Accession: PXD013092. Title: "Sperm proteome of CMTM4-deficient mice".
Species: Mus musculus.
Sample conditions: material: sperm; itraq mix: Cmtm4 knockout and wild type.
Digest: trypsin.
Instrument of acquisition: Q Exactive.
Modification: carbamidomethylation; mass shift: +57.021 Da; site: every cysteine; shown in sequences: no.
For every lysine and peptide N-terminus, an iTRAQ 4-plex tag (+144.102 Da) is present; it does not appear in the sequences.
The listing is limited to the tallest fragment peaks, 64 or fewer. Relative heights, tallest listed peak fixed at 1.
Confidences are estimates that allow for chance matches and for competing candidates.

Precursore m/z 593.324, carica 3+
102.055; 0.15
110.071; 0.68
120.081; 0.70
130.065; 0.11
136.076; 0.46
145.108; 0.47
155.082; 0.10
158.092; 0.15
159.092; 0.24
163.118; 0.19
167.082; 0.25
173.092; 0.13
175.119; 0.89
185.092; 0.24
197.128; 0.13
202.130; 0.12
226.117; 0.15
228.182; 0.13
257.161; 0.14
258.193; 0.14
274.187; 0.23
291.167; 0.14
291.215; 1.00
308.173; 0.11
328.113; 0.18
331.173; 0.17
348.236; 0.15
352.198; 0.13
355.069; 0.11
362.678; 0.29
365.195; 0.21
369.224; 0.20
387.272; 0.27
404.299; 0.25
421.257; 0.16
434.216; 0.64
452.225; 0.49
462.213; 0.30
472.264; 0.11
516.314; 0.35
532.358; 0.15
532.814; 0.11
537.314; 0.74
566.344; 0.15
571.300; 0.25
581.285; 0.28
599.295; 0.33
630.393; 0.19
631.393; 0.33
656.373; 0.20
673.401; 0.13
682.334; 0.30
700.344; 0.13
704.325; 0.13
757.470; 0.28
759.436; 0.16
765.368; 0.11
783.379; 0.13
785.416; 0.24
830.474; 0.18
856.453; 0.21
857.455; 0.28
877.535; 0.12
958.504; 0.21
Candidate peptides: {"IYPLPDDPSVPAPPR": 0.99}
Calculated mass: 1776.9532 Da | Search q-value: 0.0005 | Protein: Myoferlin (Myof, Q69ZN7) | Observed mass: 1776.950 Da | Stretches of unproven order: P3-L4, P5-D7, P8-V10, P11-A12
What each peak is: 175.119 (y1), 369.224 (y3), 537.314 (y5), 258.193 (b1), 421.257 (b2), 631.393 (b4), 958.504 (b7), 158.092 (y1-17), 352.198 (y3-17), 328.113 (internal-PDD), 136.076 (immonium Y), 145.108 (intact tag)